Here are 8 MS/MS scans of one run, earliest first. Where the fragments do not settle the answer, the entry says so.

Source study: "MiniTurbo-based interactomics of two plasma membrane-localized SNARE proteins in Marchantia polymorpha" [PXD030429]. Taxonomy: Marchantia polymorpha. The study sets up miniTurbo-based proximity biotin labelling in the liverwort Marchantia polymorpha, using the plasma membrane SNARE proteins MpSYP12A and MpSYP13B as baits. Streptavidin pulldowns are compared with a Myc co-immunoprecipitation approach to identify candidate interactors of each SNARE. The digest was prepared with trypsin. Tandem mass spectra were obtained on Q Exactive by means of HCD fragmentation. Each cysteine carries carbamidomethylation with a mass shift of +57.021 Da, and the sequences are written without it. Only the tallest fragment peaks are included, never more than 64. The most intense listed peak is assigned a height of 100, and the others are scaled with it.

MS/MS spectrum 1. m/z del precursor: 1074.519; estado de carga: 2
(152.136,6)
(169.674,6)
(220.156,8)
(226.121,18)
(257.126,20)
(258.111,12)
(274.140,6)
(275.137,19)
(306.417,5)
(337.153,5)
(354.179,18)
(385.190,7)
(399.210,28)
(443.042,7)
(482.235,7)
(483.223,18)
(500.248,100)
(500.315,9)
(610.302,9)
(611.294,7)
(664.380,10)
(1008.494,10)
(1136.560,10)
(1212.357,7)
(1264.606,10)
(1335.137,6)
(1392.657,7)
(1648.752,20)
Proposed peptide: RGGGAPQQQQQQQQQPQQQ
Certainty: probable
PTMs: none
Formula: C85H138N34O32
Order not fixed by the main ion series: R1-A5, P6-Q10, P16-Q17
Peak assignments: 226.121 (internal-PQ); 257.126 (y2-H2O); 258.111 (y2-NH3); 275.137 (y2); 354.179 (internal-PQQ); 399.210 (b5); 482.235 (y4-H2O); 483.223 (y4-NH3); 500.248 (y4); 1008.494 (b10); 1136.560 (b11); 1264.606 (b12); 1392.657 (b13)

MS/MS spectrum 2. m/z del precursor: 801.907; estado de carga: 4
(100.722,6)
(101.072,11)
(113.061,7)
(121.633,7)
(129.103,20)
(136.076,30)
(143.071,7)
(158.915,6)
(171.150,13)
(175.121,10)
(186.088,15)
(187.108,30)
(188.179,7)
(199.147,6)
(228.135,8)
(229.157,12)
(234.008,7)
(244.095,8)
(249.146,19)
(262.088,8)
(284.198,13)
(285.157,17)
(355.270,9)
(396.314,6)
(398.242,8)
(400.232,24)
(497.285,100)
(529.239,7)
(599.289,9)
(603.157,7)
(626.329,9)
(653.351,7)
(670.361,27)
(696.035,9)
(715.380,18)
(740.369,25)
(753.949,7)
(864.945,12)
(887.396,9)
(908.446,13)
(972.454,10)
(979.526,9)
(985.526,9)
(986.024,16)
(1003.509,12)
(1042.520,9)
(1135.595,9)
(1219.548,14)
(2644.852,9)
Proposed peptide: ESKVINEQNISESKVALVYGQM[Oxidation]NEPPGAR at M+1
Certainty: probable
PTMs: oxidation on M22
Formula: C136H223N39O48S
Species: Marchantia polymorpha
Order not fixed by the main ion series: E1-N9, I10-M22, P26-A28
Peak assignments: 101.072 (imm. Q); 136.076 (imm. Y); 175.121 (y1); 249.146 (y5^2); 284.198 (internal-VAL); 400.232 (y4); 497.285 (y5); 626.329 (y6); 740.369 (y7); 864.945 (y16-NH3^2); 1042.520 (b9)

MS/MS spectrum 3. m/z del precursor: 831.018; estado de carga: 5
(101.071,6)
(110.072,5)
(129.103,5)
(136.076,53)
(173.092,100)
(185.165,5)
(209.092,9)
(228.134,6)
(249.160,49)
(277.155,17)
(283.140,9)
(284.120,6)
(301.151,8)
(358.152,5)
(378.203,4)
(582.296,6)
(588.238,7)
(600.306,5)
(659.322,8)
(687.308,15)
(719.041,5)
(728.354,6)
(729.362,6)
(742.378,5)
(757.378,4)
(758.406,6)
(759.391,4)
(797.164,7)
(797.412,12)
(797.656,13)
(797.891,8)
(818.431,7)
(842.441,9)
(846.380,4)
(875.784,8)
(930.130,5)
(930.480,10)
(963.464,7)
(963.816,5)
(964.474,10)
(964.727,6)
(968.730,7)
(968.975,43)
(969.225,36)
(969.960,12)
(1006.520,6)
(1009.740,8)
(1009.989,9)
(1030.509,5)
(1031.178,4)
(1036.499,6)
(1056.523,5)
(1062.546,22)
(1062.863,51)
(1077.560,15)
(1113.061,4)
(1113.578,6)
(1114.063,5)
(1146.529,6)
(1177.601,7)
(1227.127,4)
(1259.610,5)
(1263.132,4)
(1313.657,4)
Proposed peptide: LYTEGYHVPAGATYTAVEAPKGEFGVYLVSNGTNRPYR at M+3
Certainty: probable
PTMs: none
Formula: C189H279N49O57
Species: Marchantia polymorpha
Order not fixed by the main ion series: L1-Y2, E4-V8, P9-A10, G11-A12, T15-A16, P20-L28, V29-R38
Peak assignments: 110.072 (imm. H); 136.076 (imm. Y); 249.160 (a2); 277.155 (b2); 283.140 (internal-VSN-H2O); 301.151 (internal-VSN); 358.152 (internal-GYH); 378.203 (b3); 582.296 (y10^2); 742.378 (y20^3); 818.431 (y22^3); 846.380 (b7-H2O); 875.784 (y24^3); 930.130 (y25^3); 963.464 (b8); 963.816 (y26^3); 964.474 (b8 isotope); 1006.520 (y28^3); 1062.546 (y30^3); 1077.560 (y19^2); 1113.061 (y20^2); 1177.601 (y21^2); 1227.127 (y22^2); 1259.610 (b12)

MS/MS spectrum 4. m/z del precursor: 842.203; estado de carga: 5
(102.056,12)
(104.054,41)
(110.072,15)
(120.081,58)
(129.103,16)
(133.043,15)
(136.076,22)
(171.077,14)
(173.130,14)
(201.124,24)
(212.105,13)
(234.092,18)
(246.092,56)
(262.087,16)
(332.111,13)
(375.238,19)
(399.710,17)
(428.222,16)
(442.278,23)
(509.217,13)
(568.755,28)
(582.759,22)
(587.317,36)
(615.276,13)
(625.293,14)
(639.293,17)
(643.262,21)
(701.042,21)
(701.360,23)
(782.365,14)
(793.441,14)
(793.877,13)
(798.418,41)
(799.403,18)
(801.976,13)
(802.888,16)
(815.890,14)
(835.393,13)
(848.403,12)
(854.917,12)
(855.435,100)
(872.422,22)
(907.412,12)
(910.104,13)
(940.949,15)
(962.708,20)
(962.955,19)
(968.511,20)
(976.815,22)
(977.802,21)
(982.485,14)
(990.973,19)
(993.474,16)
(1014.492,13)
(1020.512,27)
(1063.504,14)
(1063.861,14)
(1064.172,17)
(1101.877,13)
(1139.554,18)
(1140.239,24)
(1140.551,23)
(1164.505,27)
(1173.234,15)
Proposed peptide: CTMLHPGYGFLAENATFVDICRDHGLNFIGPNPDSIR at M+2
Certainty: likely
Peak assignments: 102.056 (imm. E); 104.054 (imm. M); 110.072 (imm. H); 120.081 (imm. F); 133.043 (a1); 136.076 (imm. Y); 173.130 (internal-SI-CO); 201.124 (internal-SI); 212.105 (internal-PN); 234.092 (a2); 262.087 (b2); 375.238 (y3); 399.710 (y7^2); 428.222 (y8^2); 509.217 (b9^2); 582.759 (b10^2); 587.317 (y5); 615.276 (a5); 639.293 (b11^2); 643.262 (b5); 701.360 (y6); 798.418 (y7); 848.403 (y22^3); 855.435 (y8); 910.104 (y24^3); 968.511 (y9); 976.815 (y26^3); 1014.492 (y27^3); 1063.504 (y28^3); 1139.554 (y20-NH3^2); 1164.505 (b10)

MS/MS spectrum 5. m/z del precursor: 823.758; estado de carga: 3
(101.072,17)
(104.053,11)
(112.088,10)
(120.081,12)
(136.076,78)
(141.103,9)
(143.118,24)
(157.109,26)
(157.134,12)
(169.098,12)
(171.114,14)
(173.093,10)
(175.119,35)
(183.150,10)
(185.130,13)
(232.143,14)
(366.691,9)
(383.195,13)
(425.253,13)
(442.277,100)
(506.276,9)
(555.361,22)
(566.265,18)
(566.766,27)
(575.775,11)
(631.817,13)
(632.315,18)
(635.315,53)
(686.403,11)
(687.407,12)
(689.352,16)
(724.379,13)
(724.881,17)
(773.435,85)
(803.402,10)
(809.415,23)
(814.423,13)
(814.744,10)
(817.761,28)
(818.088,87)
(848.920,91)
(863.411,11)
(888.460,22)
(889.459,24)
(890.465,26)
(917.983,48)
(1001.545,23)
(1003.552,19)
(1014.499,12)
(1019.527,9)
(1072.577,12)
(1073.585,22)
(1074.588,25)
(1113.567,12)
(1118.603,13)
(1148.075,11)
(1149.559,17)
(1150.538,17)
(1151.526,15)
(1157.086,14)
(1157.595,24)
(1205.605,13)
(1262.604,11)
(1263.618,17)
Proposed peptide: no reliable match

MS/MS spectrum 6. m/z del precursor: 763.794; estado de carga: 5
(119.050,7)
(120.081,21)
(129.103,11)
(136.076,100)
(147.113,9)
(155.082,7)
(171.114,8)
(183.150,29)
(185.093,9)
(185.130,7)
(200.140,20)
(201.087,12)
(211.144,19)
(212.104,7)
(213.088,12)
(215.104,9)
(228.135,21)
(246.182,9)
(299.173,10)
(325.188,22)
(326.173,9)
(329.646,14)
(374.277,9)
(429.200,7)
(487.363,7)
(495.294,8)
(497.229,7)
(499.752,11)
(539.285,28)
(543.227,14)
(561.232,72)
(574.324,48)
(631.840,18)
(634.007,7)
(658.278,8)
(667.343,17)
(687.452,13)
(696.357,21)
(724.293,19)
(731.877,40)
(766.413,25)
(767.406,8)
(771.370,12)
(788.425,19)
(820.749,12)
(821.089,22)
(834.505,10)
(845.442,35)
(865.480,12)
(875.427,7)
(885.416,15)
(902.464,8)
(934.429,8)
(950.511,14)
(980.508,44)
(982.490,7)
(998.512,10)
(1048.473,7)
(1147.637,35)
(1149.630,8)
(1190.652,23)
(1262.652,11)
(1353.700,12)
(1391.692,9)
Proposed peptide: VAGGPLGDVVDPIYPGGSFDPLNLAEDPDTFAELKVK at M+2
Certainty: confident
PTMs: none
Formula: C174H266N40O56
Order not fixed by the main ion series: V1-A2, G4-L6, G7-D8, P12-I13, P15-D20, P21-L22, P28-T30, F31-E33
Peak assignments: 120.081 (imm. F); 129.103 (y1-H2O); 136.076 (imm. Y); 147.113 (y1); 155.082 (internal-GP); 171.114 (b2); 183.150 (internal-PL-CO); 185.093 (internal-DP-CO); 185.130 (internal-LA); 200.140 (a3); 201.087 (internal-AE); 211.144 (internal-PL); 212.104 (internal-GGP); 213.088 (internal-DP); 215.104 (internal-DV); 228.135 (b3); 246.182 (y2); 299.173 (internal-NLA); 325.188 (internal-PLN); 326.173 (internal-DPI); 374.277 (y3); 429.200 (internal-DVVD); 487.363 (y4); 495.294 (b6); 561.232 (internal-PGGSFD); 574.324 (y10^2); 631.840 (y11^2); 634.007 (y17^3); 667.343 (b8); 696.357 (y12^2); 731.877 (y13^2); 766.413 (b9); 788.425 (y14^2); 820.749 (y23^3); 821.089 (y23^3 isotope); 834.505 (y7); 845.442 (y15^2); 865.480 (b10); 950.511 (y17^2); 980.508 (b11); 1147.637 (y10); 1190.652 (b13); 1353.700 (b14)

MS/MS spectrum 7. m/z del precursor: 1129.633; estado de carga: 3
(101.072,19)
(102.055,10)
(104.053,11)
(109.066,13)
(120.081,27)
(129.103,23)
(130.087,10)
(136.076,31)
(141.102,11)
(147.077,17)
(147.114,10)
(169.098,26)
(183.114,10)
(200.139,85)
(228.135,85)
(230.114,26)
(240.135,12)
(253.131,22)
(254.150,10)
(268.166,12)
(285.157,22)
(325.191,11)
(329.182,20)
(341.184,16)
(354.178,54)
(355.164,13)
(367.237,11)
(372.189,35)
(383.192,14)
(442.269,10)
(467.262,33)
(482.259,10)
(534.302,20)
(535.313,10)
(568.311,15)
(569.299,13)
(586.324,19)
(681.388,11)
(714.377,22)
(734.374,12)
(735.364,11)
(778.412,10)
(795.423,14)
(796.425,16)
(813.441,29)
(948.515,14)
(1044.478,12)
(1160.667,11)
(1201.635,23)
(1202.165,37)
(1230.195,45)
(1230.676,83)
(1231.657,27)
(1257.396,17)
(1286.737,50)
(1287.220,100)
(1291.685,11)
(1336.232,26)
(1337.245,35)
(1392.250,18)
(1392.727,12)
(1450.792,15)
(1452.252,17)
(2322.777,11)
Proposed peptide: NIGSITQVIGPVLDVAFSPGKMPNIYNSLIVK at M+2
Certainty: probable
PTMs: none
Formula: C155H254N38O44S
Species: Marchantia polymorpha
Order not fixed by the main ion series: N1-I2, G10-K21, P23-V31
Peak assignments: 101.072 (imm. Q); 104.053 (imm. M); 120.081 (imm. F); 129.103 (y1-H2O); 130.087 (y1-NH3); 136.076 (imm. Y); 147.114 (y1); 200.139 (a2); 228.135 (b2); 230.114 (internal-TQ); 254.150 (internal-GPV); 268.166 (internal-IGP); 285.157 (b3); 329.182 (internal-TQV); 354.178 (b4-H2O); 355.164 (b4-NH3); 367.237 (internal-VIGP); 372.189 (b4); 442.269 (internal-ITQV); 467.262 (b5-H2O); 568.311 (b6-H2O); 569.299 (b6-NH3); 586.324 (b6); 714.377 (b7); 795.423 (b8-H2O); 796.425 (b8-NH3); 813.441 (b8); 1160.667 (y10); 1230.195 (y23^2); 1286.737 (y24^2); 1291.685 (y11); 1336.232 (y25^2); 1450.792 (y27^2)

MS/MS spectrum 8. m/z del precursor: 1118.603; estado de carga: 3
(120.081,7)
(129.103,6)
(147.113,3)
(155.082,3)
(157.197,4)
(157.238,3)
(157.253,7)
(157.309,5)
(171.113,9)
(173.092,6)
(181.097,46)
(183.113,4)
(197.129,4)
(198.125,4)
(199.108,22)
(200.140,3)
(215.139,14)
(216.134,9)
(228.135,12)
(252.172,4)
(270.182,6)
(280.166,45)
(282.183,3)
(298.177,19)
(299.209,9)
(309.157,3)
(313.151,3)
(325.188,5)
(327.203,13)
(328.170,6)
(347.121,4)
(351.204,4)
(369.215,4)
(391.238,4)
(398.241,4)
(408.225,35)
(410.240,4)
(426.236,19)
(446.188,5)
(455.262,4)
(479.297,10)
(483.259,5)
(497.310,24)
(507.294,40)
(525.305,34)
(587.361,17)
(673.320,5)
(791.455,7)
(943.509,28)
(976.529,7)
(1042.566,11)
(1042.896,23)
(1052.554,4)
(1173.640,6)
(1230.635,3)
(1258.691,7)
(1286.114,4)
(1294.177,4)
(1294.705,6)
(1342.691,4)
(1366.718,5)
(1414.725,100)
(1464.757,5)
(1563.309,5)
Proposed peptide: AGVPTVPGSAGLIETTEEAVRVANEIGFPVMIK at M+1
Certainty: probable
PTMs: none
Formula: C149H246N38O47S
Species: Marchantia polymorpha
Order not fixed by the main ion series: A1-V3, P7-S9, G11-L12, I13-E14, T15-I26, G27-F28, P29-V30, M31-I32
Peak assignments: 120.081 (imm. F); 129.103 (y1-H2O); 147.113 (y1); 155.082 (internal-PG); 171.113 (internal-GL); 181.097 (internal-PT-H2O); 197.129 (internal-VP); 199.108 (internal-PT); 200.140 (a3); 228.135 (b3); 280.166 (internal-VPT-H2O); 298.177 (internal-VPT); 313.151 (internal-PGSA); 325.188 (b4); 328.170 (internal-PVM); 391.238 (y3); 398.241 (a5); 408.225 (b5-H2O); 426.236 (b5); 483.259 (internal-PGSAGL); 497.310 (a6); 507.294 (b6-H2O); 525.305 (b6); 587.361 (y5); 791.455 (y7); 1052.554 (y19^2); 1173.640 (y21^2); 1258.691 (y23^2); 1294.177 (y24^2); 1414.725 (y27^2); 1563.309 (y30^2)